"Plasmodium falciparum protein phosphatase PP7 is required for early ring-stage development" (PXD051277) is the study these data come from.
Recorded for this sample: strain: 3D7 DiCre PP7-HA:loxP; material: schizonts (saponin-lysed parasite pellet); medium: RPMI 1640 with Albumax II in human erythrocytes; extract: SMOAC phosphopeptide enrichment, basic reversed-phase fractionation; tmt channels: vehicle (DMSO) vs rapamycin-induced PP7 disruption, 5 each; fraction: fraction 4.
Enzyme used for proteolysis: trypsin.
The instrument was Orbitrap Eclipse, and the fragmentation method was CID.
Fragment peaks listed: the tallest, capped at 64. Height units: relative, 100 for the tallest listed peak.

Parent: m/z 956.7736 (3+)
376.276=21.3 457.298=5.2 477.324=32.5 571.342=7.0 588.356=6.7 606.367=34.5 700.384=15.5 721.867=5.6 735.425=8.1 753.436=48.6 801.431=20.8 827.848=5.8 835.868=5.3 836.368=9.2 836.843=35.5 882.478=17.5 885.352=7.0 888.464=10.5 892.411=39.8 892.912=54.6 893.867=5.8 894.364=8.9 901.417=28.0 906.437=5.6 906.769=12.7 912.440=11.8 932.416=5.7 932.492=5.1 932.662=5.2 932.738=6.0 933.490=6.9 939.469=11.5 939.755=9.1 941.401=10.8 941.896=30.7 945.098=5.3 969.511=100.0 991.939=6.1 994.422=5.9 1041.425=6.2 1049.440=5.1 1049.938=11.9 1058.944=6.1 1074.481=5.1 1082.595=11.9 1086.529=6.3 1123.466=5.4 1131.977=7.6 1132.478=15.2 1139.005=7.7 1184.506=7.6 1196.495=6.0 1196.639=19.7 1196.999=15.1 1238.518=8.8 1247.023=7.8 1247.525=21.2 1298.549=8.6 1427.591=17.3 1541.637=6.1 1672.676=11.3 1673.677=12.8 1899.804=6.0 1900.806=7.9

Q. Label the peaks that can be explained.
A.
m/z 969.511: y6
m/z 753.436: y4
m/z 606.367: y3
m/z 477.324: y2
m/z 376.276: y1
m/z 801.431: b5
m/z 1196.639: y8
m/z 882.478: y5
m/z 1427.591: b10
m/z 700.384: b4
m/z 1673.677: b12 iso1
m/z 1082.595: y7
m/z 1672.676: b12
m/z 888.464: b6
m/z 1298.549: b9
m/z 735.425: y4-18
m/z 1900.806: b14 iso1
m/z 1184.506: b8
m/z 571.342: b3
m/z 588.356: y3-18
m/z 1086.529: b8-98
m/z 1541.637: b11
m/z 1899.804: b14
m/z 457.298: b2

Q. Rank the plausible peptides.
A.
1. (+229.16)-NINETSS(+79.97)ENENMNISEFETK(+229.16) 0.85
2. (+229.16)-NINETS(+79.97)SENENMNISEFETK(+229.16) 0.15